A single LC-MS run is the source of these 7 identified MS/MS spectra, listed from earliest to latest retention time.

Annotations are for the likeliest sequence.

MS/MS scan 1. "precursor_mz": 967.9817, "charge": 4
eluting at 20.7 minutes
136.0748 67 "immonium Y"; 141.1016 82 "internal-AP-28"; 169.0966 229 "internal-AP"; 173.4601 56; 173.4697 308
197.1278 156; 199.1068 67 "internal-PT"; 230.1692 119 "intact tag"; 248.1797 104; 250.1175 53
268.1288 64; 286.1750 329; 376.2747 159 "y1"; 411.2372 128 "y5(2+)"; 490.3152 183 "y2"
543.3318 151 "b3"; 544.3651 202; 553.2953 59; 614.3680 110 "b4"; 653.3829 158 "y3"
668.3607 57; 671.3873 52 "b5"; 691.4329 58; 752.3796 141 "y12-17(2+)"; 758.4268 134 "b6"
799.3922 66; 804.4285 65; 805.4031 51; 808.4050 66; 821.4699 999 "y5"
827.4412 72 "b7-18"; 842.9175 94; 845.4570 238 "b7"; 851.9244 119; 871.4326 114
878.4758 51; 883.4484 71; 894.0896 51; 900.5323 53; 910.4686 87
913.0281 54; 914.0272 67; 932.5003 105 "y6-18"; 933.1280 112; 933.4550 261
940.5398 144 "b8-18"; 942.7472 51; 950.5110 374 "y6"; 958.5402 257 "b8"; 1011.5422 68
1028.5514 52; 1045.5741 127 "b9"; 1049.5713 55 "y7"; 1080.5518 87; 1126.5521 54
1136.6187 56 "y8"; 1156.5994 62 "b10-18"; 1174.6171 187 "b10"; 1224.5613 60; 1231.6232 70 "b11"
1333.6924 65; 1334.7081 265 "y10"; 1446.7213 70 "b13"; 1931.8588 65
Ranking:
* (tmt)-EAIAGSSISEGTNGQAVTSDTAADAPTSVEPAYNK(tmt) picked at isotope +1 | 0.98
Calculated mass: 3866.9063 Da | Bonds covered: 18 of 34 | Protein: Uncharacterized protein (CTHT_0001800, G0RZ59) | Protein positions: 466-500

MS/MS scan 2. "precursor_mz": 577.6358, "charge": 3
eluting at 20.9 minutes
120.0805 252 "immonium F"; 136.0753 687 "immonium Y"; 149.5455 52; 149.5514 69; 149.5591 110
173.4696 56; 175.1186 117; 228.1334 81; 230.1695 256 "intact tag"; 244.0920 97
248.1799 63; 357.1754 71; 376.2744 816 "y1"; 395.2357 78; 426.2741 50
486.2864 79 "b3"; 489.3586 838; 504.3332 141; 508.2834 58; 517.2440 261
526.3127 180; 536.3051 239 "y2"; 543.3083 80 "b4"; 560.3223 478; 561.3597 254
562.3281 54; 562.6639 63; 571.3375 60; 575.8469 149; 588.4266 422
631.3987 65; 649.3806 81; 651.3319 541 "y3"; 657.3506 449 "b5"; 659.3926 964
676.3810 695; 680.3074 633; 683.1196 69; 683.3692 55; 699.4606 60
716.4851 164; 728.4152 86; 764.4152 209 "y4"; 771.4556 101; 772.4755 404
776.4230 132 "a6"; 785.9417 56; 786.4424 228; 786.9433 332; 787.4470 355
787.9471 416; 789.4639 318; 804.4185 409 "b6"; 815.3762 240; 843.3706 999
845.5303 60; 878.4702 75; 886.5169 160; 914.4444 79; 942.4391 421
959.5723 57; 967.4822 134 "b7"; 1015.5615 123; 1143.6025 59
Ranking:
* (tmt)-NAAGNFYIN(deam)C(cam)K(tmt) | 0.90
Calculated mass: 1729.8863 Da | Error: -0.4 ppm | Bonds covered: 8 of 10 | Protein: L-glutamate gamma-semialdehyde dehydrogenase (CTHT_0060010, G0SEX2) | Protein positions: 490-500

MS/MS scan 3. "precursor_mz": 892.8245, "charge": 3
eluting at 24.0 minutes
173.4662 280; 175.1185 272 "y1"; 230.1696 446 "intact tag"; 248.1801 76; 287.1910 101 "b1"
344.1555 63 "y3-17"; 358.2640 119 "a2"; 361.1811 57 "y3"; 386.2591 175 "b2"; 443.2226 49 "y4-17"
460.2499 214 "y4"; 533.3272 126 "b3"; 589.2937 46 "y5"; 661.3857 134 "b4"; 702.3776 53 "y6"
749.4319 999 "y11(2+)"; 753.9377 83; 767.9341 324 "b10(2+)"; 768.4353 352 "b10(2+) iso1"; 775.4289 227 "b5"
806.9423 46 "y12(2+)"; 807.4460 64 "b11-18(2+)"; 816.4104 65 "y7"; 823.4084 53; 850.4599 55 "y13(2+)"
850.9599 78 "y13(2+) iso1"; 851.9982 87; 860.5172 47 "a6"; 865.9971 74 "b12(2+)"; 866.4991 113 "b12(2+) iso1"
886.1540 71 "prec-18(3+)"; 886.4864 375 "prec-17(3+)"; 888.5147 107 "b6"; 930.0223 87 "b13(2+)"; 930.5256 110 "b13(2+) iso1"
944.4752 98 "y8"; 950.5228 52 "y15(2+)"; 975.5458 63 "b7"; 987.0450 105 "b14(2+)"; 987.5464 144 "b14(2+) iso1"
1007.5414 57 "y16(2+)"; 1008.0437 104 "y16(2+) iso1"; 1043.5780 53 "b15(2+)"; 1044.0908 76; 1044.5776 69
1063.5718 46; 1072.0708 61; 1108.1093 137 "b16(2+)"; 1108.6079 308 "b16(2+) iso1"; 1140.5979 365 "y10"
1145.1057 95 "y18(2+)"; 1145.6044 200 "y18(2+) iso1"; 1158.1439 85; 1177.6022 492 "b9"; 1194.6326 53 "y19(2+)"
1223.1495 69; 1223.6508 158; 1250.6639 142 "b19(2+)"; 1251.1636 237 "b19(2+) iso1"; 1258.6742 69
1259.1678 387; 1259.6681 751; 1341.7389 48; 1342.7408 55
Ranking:
* (tmt)-GVFQNLSSDK(tmt)PVQNLEVGER picked at isotope +2 | 0.99
Calculated mass: 2673.4492 Da | Bonds covered: 17 of 19 | Protein: Sulfite reductase [NADPH] subunit beta (CTHT_0039450, G0S4A2) | Protein positions: 431-450

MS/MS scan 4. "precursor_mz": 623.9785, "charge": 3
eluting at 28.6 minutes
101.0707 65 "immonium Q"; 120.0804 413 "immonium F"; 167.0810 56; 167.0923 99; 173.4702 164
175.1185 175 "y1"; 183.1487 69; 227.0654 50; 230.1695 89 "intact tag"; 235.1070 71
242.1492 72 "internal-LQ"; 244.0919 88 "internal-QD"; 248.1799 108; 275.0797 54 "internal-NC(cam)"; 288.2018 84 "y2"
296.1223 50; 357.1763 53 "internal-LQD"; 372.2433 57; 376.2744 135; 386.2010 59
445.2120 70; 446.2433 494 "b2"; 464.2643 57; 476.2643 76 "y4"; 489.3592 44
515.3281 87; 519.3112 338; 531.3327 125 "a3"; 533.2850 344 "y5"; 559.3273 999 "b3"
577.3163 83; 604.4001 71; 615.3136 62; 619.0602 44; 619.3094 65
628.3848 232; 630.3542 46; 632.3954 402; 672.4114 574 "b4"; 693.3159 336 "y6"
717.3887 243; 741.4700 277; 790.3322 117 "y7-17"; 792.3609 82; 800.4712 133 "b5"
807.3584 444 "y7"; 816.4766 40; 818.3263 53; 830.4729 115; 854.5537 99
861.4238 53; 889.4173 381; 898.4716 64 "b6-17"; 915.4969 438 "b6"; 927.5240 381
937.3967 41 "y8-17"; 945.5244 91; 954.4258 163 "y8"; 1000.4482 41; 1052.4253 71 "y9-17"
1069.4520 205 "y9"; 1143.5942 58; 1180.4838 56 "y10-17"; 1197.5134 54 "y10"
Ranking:
* (tmt)-SEILQDFNC(cam)GGMLR picked at isotope +1 | 0.99
Calculated mass: 1867.9123 Da | Bonds covered: 11 of 13 | Protein: L-asparaginase-like protein (CTHT_0041660, G0SAB3) | Protein positions: 423-436

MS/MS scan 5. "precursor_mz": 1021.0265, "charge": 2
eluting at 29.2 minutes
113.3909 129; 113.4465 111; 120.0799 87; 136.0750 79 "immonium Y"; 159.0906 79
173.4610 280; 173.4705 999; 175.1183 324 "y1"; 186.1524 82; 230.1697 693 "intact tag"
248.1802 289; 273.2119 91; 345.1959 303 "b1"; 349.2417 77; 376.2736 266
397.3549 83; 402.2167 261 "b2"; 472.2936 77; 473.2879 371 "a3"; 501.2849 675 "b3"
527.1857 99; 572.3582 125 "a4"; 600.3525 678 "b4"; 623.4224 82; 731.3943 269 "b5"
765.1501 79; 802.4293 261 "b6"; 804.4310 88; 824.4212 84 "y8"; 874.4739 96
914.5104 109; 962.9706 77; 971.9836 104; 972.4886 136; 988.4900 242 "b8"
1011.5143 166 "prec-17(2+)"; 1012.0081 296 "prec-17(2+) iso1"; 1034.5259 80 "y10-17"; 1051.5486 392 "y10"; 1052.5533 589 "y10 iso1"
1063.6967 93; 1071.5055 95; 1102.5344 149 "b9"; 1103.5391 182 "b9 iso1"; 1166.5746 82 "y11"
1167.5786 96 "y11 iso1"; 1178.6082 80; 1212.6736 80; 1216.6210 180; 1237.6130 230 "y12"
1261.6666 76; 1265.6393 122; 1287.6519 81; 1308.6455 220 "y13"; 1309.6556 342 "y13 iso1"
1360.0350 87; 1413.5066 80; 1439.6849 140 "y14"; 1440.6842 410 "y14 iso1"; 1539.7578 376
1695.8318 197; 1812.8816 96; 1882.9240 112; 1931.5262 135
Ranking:
* (tmt)-DGVVMAADNLASYGSLAR picked at isotope +2 | 0.99
Calculated mass: 2038.0356 Da | Bonds covered: 11 of 17 | Protein: Proteasome subunit beta (CTHT_0003730, G0RZP8) | Protein positions: 50-67

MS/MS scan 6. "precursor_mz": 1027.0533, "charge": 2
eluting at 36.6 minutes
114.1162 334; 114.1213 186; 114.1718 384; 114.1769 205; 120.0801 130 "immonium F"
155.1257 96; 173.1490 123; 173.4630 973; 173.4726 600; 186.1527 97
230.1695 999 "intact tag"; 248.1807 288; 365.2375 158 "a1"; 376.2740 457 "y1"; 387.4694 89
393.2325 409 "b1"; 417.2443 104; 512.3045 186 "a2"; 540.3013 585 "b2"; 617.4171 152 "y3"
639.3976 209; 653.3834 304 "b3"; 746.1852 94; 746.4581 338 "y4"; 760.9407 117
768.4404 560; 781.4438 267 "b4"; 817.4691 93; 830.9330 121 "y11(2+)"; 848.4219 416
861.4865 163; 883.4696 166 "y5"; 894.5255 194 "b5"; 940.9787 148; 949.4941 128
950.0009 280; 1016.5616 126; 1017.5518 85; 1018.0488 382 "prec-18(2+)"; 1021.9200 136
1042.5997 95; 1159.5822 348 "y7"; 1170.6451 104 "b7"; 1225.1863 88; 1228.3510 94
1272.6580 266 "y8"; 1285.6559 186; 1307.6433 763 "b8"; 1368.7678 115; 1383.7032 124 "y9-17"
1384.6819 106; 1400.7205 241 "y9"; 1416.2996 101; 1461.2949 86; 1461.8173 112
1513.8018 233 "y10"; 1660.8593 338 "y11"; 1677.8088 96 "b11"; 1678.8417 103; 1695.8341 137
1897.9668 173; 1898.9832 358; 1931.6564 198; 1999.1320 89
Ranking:
* (tmt)-YFIQLFEDELQK(tmt) with a sodium ion in place of a proton (+21.982 Da) (unlocalised) | 0.90
Protein: Tyrosinase copper-binding domain-containing protein (CTHT_0018720, G0S2W4) | Protein positions: 129-140

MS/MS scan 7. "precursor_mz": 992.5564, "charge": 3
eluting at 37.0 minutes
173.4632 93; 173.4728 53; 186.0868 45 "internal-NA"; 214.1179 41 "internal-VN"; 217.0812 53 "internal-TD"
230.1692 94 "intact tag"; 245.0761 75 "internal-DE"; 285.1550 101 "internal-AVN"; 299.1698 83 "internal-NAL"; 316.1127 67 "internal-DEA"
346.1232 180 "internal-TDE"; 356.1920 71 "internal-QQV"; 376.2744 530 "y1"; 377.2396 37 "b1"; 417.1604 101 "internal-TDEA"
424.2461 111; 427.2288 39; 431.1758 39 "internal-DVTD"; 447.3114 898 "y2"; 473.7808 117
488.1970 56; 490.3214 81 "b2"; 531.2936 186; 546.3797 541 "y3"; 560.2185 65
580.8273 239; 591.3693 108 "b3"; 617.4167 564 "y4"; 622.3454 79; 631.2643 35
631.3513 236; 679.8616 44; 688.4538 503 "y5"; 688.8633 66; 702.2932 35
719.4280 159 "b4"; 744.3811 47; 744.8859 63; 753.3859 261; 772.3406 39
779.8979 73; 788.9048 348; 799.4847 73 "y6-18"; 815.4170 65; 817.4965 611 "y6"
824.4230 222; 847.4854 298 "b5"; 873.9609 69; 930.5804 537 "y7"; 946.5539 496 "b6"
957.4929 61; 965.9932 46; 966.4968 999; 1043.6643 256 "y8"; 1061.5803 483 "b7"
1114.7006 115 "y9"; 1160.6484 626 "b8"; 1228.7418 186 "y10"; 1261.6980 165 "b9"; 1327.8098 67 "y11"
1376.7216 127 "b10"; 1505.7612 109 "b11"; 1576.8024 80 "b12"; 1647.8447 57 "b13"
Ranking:
* (tmt)-FLTQQVDVTDEAAVNALIEAAVAK(tmt) picked at isotope +1 | 0.99
Calculated mass: 2973.6428 Da | Bonds covered: 23 of 23 | Protein: Short chain dehydrogenase-like protein (CTHT_0014840, G0S1U4) | Protein positions: 58-81

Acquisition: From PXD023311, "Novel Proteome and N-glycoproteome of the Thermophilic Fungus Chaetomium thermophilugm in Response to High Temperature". The sample analysed here came from Thermochaetoides thermophila. Sample conditions: strain: CGMCC 3.17990; material: mycelium; medium: CCM medium; time: 3 days growth; temperature: 30, 50 and 55 °C mixed in one TMT set; fraction: 6. Cleaved with trypsin. Which instrument and fragmentation? Q Exactive Plus and HCD.